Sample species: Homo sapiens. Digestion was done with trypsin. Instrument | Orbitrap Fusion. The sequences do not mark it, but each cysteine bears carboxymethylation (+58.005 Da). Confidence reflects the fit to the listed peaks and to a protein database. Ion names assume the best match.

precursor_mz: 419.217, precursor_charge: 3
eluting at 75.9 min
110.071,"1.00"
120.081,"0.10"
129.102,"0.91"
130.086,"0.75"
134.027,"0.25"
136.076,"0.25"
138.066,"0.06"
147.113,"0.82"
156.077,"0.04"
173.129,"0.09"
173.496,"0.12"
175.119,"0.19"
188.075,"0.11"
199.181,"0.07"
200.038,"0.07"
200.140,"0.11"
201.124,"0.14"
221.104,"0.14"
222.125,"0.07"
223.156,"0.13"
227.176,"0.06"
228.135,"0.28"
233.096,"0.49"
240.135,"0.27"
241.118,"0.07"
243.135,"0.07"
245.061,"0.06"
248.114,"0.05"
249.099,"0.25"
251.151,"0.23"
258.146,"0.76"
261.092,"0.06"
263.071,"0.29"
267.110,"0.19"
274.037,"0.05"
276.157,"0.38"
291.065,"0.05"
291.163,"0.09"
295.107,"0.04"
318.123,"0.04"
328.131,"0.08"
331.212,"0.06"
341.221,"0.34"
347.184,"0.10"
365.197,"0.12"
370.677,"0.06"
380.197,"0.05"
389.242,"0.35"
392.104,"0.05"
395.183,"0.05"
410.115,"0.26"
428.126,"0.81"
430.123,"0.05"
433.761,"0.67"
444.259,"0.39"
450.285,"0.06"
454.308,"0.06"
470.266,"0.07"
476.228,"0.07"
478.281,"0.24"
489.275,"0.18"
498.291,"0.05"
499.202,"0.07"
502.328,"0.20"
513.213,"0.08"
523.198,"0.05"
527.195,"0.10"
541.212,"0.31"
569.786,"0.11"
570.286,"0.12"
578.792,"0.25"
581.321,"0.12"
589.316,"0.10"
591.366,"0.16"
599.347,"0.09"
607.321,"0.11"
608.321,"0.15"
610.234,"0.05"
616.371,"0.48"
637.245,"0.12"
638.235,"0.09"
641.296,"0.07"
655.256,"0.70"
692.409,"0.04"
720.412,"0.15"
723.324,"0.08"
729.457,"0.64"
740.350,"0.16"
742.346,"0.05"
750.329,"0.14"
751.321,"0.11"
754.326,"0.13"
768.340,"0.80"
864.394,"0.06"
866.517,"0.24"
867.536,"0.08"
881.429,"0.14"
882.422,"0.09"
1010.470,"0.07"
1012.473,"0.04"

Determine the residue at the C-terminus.
That is lysine (K).

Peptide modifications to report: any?
No reportable modification.

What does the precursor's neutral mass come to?
A neutral mass of 1254.629 Da follows from (m/z − 1.00728) × 3.

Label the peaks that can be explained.
147.113 (y1 +K) | 276.157 (y2 +E) | 389.242 (y3 +L) | 502.328 (y4 +L) | 616.371 (y5 +N) | 729.457 (y6 +L) | 866.517 (y7 +H) | 433.761 (y7++) | 578.792 (y9++ +CE) | 261.092 (b2 +VC) | 527.195 (b4 +EH) | 754.326 (b6 +LN) | 129.102 (y1-H2O) | 130.086 (y1-NH3) | 258.146 (y2-H2O) | 599.347 (y5-NH3) | 489.275 (y8-H2O++) | 569.786 (y9-H2O++) | 233.096 (a2) | 499.202 (a4) | 341.221 (internal LNL) | 365.197 (internal HLN) | 380.197 (internal EHL) | 410.115 (internal CEH-H2O) | 428.126 (internal CEH) | 454.308 (internal LNLL) | 470.266 (internal NLLE) | 478.281 (internal HLNL) | 541.212 (internal CEHL) | 110.071 (Imm-H) | 570.286 (y9-H2O++ isotope)

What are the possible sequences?
VCEHLNLLEK 99%

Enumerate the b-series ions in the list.
b2, b4 and b6.